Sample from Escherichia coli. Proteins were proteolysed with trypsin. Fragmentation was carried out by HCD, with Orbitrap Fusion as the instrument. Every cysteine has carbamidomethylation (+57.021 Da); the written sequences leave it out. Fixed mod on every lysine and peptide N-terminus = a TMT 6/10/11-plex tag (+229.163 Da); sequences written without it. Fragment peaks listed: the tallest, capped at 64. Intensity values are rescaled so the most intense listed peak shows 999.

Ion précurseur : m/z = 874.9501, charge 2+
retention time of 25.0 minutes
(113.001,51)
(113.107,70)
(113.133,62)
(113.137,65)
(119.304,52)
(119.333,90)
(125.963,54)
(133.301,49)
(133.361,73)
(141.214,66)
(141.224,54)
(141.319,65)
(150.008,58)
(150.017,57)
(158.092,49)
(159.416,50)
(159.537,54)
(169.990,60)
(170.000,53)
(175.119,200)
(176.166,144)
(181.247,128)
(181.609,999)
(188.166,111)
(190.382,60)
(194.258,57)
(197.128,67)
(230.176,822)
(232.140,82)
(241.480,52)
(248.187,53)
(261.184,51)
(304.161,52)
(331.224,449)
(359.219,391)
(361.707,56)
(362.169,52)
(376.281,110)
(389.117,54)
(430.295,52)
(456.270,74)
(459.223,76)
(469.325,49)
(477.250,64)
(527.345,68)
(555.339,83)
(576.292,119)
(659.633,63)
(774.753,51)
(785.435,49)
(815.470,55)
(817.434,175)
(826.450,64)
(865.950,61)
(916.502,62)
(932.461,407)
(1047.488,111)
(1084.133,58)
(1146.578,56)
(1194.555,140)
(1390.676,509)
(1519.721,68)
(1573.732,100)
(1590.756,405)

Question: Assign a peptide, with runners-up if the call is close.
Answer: EPVFDVQECQIR
Certainty: 0.99

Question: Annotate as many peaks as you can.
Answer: y11 1390.676; y7 932.461; y1 175.119; b5 817.434; y9 1194.555; y4 576.292; y8 1047.488; b3 555.339; int. PVFD 459.223; b2 456.270; a3 527.345; b6 916.502; p-H2O++ 865.950; int. VFD 362.169; y1-NH3 158.092

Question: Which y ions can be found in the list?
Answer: y1, y4, y7, y8, y9 and y11.

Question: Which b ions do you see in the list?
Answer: b2, b3, b5 and b6.